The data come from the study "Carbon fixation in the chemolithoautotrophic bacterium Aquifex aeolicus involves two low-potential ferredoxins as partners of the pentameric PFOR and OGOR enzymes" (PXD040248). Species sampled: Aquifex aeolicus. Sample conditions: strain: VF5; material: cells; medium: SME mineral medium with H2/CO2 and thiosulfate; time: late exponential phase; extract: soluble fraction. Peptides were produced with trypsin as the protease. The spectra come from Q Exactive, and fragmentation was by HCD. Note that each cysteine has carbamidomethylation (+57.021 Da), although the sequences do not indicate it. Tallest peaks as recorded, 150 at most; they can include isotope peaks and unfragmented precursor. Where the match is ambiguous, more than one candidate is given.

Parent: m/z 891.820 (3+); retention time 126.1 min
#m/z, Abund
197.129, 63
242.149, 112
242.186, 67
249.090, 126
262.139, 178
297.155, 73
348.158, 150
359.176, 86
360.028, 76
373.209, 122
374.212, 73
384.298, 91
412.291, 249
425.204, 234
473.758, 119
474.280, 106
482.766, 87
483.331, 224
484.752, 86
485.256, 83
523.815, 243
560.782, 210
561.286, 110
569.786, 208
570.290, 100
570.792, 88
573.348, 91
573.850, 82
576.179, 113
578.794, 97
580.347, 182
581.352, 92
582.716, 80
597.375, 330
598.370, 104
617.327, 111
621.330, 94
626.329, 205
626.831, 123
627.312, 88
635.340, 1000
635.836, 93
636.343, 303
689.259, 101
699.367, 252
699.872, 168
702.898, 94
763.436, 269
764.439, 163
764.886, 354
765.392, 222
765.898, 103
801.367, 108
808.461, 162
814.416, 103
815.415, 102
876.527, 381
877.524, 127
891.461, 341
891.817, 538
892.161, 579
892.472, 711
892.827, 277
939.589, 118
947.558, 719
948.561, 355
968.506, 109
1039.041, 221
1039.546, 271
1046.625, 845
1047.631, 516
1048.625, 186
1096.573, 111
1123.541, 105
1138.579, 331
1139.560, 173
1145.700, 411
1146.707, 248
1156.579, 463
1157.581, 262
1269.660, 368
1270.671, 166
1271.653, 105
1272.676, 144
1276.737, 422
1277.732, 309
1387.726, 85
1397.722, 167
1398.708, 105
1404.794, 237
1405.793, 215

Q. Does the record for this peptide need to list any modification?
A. No reportable modification.

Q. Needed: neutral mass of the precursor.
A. 2672.438 Da, the result of (m/z minus 1.00728) times 3.

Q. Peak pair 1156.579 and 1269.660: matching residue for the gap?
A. The interval measures 113.081 and matches leucine or isoleucine (L/I), residue mass 113.084.

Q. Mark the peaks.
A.
262.139: y2 +DK
425.204: y3 +Y
635.340: y5 +PI
763.436: y6 +K
876.527: y7 +L
947.558: y8 +A
474.280: y8++
1046.625: y9 +V
523.815: y9++
1145.700: y10 +V
573.348: y10++
1276.737: y11 +M
1404.794: y12 +Q
702.898: y12++
1039.041: y18++
412.291: b4
483.331: b5 +A
597.375: b6 +N
808.461: b8 +PN
968.506: b9 +C
484.752: b9++
1156.579: b11 +ST
578.794: b11++
1269.660: b12 +I
1397.722: b13 +Q
699.367: b13++
764.886: b14++ +M
814.416: b15++ +V
617.327: y5-H2O
580.347: b6-NH3
1138.579: b11-H2O
1139.560: b11-NH3
569.786: b11-H2O++
626.329: b12-H2O++
384.298: a4
891.817: precursor+++
242.149: int IQ
242.186: int LK
359.176: int QMV
485.256: b9++ iso1
570.290: b11-H2O++ iso1
570.792: b11-H2O++ iso2
573.850: y10++ iso1
581.352: b6-NH3 iso1
626.831: b12-H2O++ iso1
636.343: y5 iso1
699.872: b13++ iso1
764.439: y6 iso1
765.392: b14++ iso1
765.898: b14++ iso2
877.524: y7 iso1
948.561: y8 iso1
1039.546: y18++ iso1
1047.631: y9 iso1
1048.625: y9 iso2
1146.707: y10 iso1
1157.581: b11 iso1
1270.671: b12 iso1
1277.732: y11 iso1
1405.793: y12 iso1

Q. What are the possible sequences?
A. KGIIANPNCSTIQMVVALKPIYDK
Chance of being right: 99%

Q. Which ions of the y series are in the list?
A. y2, y3, y5, y6, y7, y8, y9, y10, y11, y12 and y18.

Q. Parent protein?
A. Aspartate-semialdehyde dehydrogenase (asd, O67716), residues 123 to 146.

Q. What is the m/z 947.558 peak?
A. m/z 947.558: y8, the last 8 residues (ALKPIYDK), charge 1+.